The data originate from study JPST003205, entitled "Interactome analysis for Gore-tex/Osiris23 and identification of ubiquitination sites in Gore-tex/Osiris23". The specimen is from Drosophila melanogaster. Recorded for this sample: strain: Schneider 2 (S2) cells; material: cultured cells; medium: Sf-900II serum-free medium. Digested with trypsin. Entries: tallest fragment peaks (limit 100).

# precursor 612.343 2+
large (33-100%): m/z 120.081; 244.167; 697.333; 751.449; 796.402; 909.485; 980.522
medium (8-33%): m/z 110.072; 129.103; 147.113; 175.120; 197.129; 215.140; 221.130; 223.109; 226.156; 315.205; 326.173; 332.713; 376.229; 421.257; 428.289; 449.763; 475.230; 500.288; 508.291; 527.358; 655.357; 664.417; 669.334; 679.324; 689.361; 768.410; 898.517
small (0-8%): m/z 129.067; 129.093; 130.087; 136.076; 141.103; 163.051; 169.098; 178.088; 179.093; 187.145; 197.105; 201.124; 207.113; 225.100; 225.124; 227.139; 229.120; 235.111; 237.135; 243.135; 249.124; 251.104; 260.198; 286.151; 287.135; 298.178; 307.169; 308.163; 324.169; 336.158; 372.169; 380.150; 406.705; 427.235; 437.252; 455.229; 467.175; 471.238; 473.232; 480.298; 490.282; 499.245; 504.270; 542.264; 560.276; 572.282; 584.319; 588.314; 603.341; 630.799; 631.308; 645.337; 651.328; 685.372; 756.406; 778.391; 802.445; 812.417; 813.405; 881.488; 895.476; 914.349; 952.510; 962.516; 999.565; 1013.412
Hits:
1. [-17.0265]-QITFSHVLAPK (99%)
Mods: cyclisation to pyroglutamate on the N-terminus
Bonds covered: 9 of 10
Protein match: Staphylococcal nuclease domain-containing protein 1 (Tudor-SN, Q9W0S7)
Residues: 52-62
Protein's organism: Drosophila melanogaster
Observed mass: 1222.671 Da
Fragment matches:
110.072 H immonium
120.081 F immonium
129.103 y1-H2O
130.087 y1-NH3
141.103 int. AP-CO
147.113 y1
169.098 int. AP
187.145 int. IT-CO
197.105 int. SH-CO
197.129 a2
207.113 b2-H2O
215.140 int. IT
221.130 int. TF-CO
225.100 int. SH
225.124 b2
226.156 y2-H2O
227.139 y2-NH3
235.111 int. FS
237.135 int. HV
244.167 y2
249.124 int. TF
298.178 a3
308.163 b3-H2O
315.205 y3
324.169 int. SHV
326.173 b3
332.713 y6++
336.158 int. TFS
372.169 int. FSH
376.229 y7++
421.257 int. HVLA
428.289 y4
437.252 int. SHVL
449.763 y8++
455.229 b4-H2O
471.238 int. FSHV
500.288 y9++
527.358 y5
542.264 b5-H2O
560.276 b5
603.341 precursor-H2O++
664.417 y6
669.334 a6
679.324 b6-H2O
697.333 b6
751.449 y7
768.410 a7
778.391 b7-H2O
796.402 b7
881.488 y8-NH3
898.517 y8
909.485 b8
962.516 b9-H2O
980.522 b9
999.565 y9